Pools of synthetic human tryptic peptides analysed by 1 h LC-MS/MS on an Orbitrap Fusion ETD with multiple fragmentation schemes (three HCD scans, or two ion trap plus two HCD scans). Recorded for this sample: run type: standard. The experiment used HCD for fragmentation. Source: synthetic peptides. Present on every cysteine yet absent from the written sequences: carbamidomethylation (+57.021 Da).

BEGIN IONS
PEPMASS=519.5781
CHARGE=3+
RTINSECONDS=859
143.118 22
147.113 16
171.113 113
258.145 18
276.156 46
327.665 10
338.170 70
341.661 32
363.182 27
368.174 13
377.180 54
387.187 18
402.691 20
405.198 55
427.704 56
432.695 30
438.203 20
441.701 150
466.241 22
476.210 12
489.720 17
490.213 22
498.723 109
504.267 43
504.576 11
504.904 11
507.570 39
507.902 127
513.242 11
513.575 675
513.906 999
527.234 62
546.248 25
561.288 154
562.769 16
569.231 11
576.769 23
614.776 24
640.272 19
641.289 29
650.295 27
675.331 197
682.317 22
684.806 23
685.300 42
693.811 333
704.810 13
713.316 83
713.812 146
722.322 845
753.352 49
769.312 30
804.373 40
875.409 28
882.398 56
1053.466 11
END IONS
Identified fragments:
147.113	y1
276.156	y2
405.198	y3
504.267	y4
561.288	y5
675.331	y6
338.170	y6 2+
804.373	y7
402.691	y7 2+
875.409	y8
546.248	y10 2+
614.776	y11 2+
650.295	y12 2+
693.811	y13 2+
722.322	y14 2+
171.113	b2
258.145	b3
466.241	b5
682.317	b7
341.661	b7 2+
753.352	b8
377.180	b8 2+
882.398	b9
441.701	b9 2+
498.723	b10 2+
1053.466	b11
527.234	b11 2+
576.769	b12 2+
641.289	b13 2+
387.187	y3-H2O
684.806	y13-H2O 2+
685.300	y13-NH3 2+
713.316	y14-H2O 2+
713.812	y14-NH3 2+
368.174	b8-H2O 2+
432.695	b9-H2O 2+
489.720	b10-H2O 2+
490.213	b10-NH3 2+
143.118	a2
513.575	parent-H2O 3+
513.906	parent-NH3 3+
Possible sequences:
* LGSAHSEAENGVEEK | very strong, 99%
Calculated monoisotopic mass: 1555.7114 Da; Precursor error: +0.7 ppm; Neutral mass: 1555.712 Da